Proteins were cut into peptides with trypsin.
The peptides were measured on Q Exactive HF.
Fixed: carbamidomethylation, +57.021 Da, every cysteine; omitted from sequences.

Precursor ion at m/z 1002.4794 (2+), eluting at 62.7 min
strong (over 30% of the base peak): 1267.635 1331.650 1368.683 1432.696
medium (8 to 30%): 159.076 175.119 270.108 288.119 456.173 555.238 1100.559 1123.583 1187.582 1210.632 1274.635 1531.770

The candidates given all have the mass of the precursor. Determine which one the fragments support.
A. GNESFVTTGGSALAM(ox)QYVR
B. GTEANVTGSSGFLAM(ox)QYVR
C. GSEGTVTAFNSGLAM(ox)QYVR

GTEANVTGSSGFLAM(ox)QYVR, choice B. How many b and y ions does each candidate match? 1 for A, 9 for B and 1 for C.

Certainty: 99%
Peaks accounted for: 175.119 y1, 1100.559 y9, 1187.582 y10, 1274.635 y11, 1331.650 y12, 1432.696 y13, 1531.770 y14, 159.076 b2, 288.119 b3, 1210.632 y11-CH4SO, 270.108 b3-H2O, 456.173 b5-NH3, 555.238 b6-NH3